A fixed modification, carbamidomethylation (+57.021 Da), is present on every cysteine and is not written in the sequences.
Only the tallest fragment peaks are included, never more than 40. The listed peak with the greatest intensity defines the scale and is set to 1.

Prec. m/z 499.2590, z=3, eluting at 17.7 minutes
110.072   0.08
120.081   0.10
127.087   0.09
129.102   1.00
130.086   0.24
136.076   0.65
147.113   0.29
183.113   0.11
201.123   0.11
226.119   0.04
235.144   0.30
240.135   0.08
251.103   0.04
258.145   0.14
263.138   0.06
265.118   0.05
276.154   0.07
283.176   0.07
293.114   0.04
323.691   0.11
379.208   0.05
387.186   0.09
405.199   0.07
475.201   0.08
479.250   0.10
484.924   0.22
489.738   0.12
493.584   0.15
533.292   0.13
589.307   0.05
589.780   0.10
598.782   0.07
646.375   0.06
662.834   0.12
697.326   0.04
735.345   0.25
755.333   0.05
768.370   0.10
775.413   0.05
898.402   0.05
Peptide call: (+43.01)-KKEYEELKEEK
ID confidence: almost certain
Lower-ranked matches: n/a
Monoisotopic mass: 1494.7566 Da | Explained intensity: 63% | Backbone bonds with an ion: 8 of 10 | Protein: Centromere protein F (CENPF, P49454) | Position in protein: 606-616 | Neutral mass: 1494.755 Da | Residues whose order the peaks leave open: E3-E5
Explained peaks:
110.072   0.08 ?
120.081   0.10 ?
127.087   0.09 ?
129.102   1.00 y1-H2O
130.086   0.24 y1-NH3
136.076   0.65 immonium Y
147.113   0.29 y1
183.113   0.11 ?
201.123   0.11 ?
226.119   0.04 ?
235.144   0.30 ?
240.135   0.08 ?
251.103   0.04 ?
258.145   0.14 y2-H2O
263.138   0.06 ?
265.118   0.05 internal EY-CO
276.154   0.07 y2
283.176   0.07 b2-NH3
293.114   0.04 internal EY
323.691   0.11 y5++
379.208   0.05 y6-H2O++
387.186   0.09 y3-H2O
405.199   0.07 y3
475.201   0.08 ?
479.250   0.10 ?
484.924   0.22 ?
489.738   0.12 ?
493.584   0.15 parent-NH3+++
533.292   0.13 y4
589.307   0.05 ?
589.780   0.10 y9-H2O++
598.782   0.07 y9++
646.375   0.06 y5
662.834   0.12 y10++
697.326   0.04 ?
735.345   0.25 ?
755.333   0.05 ?
768.370   0.10 ?
775.413   0.05 y6
898.402   0.05 ?

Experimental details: The sample comes from Homo sapiens. Cleaved with trypsin. Peptide fragmentation: HCD.